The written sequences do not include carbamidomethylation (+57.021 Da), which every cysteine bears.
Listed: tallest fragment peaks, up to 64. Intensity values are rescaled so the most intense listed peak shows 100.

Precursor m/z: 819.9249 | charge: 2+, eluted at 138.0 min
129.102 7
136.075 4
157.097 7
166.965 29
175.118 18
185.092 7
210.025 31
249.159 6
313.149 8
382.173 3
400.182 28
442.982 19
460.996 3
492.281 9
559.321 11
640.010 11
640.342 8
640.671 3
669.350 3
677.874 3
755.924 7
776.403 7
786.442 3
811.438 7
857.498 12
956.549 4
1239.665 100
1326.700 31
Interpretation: SPQSPADVAQVGDLVR
Match probability: 99%
Lower-ranked matches: none in contention
Theoretical neutral mass: 1637.8373 Da
Mass error: -1.3 ppm
Explained intensity: 58%
Bonds covered: 8 of 15
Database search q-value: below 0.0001
Source protein: Penicillin-binding protein 1A (mrcA, Q88CU6)
Organism: Pseudomonas putida
Residues whose order the peaks leave open: P5-D7, V8-A9, Q10-V11, G12-V15
Peaks accounted for:
ion	m/z
y1	175.12
y5	559.32
y7	786.44
y9	956.55
y12	1239.67
y13	1326.70
y15 2+	776.40
b2	185.09
b3	313.15
b4	400.18
b4-H2O	382.17
a2	157.10

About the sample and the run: Biological source: Pseudomonas putida KT2440. Proteins were digested with trypsin. The instrument in this experiment was LTQ Orbitrap XL.